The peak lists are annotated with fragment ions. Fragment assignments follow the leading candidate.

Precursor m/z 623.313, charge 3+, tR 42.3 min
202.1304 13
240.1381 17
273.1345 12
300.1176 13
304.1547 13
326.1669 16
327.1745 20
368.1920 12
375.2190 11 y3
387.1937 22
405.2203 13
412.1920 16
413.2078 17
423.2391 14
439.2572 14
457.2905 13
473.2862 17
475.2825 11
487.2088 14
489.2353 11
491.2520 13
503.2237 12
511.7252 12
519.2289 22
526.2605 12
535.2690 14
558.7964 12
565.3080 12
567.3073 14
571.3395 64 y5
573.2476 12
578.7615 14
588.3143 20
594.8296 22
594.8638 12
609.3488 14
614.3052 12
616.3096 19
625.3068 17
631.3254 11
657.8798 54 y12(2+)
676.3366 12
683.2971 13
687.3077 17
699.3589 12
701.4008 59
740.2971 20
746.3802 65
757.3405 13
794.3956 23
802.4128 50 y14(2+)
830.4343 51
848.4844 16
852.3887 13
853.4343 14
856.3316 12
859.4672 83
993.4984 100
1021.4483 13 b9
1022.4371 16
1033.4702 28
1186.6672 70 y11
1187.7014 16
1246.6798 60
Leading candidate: YTC[Carbamidomethyl]EKPGGQYLPVEVK, about even or YTC[Carbamidomethyl]EKPGGQYIPVEVK, about even
These differ only by I and L, which have the same mass.

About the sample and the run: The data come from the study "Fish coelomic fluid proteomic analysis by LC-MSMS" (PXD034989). Digested with trypsin. The mass spectrometer was timsTOF Pro.